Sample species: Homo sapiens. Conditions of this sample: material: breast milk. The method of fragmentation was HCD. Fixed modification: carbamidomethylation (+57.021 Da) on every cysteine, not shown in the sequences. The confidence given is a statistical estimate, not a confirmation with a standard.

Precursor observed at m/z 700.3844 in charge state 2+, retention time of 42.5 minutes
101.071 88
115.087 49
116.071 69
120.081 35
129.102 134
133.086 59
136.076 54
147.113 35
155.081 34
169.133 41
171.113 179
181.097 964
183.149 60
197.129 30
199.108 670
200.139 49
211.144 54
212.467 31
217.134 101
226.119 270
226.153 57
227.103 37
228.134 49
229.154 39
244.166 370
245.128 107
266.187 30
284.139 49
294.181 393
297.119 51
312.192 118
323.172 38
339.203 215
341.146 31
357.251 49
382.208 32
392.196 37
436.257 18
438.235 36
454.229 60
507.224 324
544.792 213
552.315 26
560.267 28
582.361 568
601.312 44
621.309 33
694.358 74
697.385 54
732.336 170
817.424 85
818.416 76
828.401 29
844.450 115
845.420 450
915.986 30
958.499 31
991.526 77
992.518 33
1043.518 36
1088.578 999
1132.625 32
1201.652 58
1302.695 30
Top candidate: PTIPFFDPQIPK [99%]
Modified residues: none
Theoretical neutral mass: 1398.7547 Da
Precursor error: -0.4 ppm
Organism: Homo sapiens
Precursor neutral mass: 1398.754 Da
Fragment annotation: y1 +K = 147.11, y2 +P = 244.17, y3 +I = 357.25, y5 +PQ = 582.36, y6 +D = 697.39, y7 +F = 844.45, y8 +F = 991.53, y9 +P = 1088.58, y9 2+ = 544.79, y10 +I = 1201.65, b2 +PT = 199.11, b3 +I = 312.19, b7 = 818.42, b9 +PQ = 1043.52, y1-H2O = 129.10, y2-H2O = 226.15, b2-H2O = 181.10, b3-H2O = 294.18, a2 = 171.11, IP-CO internal = 183.15, IP internal = 211.14, PF-CO internal = 217.13, PQ internal = 226.12, PF internal = 245.13, PQI internal = 339.20, DPQ internal = 341.15, PFF internal = 392.20, PQIP internal = 436.26, DPQI internal = 454.23, PFFD internal = 507.22, PFFDPQ internal = 732.34, Q immonium = 101.07, F immonium = 120.08